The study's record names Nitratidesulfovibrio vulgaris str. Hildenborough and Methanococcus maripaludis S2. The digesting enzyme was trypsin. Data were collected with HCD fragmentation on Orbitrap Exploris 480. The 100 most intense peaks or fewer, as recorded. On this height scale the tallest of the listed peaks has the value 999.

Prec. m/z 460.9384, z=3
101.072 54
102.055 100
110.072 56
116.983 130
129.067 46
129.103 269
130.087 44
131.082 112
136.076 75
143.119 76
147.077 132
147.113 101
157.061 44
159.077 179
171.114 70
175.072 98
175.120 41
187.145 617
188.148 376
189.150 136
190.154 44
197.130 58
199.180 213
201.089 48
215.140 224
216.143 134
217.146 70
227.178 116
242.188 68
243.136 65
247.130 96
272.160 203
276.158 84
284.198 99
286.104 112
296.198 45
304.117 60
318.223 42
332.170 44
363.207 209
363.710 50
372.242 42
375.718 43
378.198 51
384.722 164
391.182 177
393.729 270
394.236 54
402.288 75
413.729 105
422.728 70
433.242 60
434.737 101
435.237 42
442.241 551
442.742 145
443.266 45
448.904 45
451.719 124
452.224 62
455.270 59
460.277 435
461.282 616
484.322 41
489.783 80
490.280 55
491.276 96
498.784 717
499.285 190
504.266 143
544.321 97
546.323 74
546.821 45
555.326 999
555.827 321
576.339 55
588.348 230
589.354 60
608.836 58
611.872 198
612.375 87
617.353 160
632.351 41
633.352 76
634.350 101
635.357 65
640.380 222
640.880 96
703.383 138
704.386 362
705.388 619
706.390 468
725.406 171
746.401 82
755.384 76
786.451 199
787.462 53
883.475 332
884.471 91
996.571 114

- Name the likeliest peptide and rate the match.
  TGILIGTHGEVRK, confident, 99%

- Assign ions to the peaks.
  - immonium E, 102.055
- immonium H, 110.072
- y1-H2O, 129.103
- y1-NH3, 130.087
- a2, 131.082
- GI-CO internal, 143.119
- y1, 147.113
- b2, 159.077
- GI internal, 171.114
- IL-CO internal, 199.180
- IL internal, 227.178
- b3, 272.160
- GIL internal, 284.198
- y6++, 363.207
- y6++ isotope, 363.710
- y7++, 413.729
- y8++, 442.241
- y8++ isotope, 442.742
- y9-H2O++, 489.783
- y9-H2O++ isotope, 490.280
- y9++, 498.784
- y9++ isotope, 499.285
- y10-H2O++, 546.323
- y10-H2O++ isotope, 546.821
- y10++, 555.326
- y10++ isotope, 555.827
- y5, 588.348
- y5 isotope, 589.354
- y11++, 611.872
- y11++ isotope, 612.375
- y12++, 640.380
- y12++ isotope, 640.880
- y6, 725.406
- y8, 883.475
- y8 isotope, 884.471
Apparently also in the isolation window: SSEILKED (2+, m/z 460.73): b2 175.072, b3 304.117, y3 391.182, y4 504.266, y5 617.353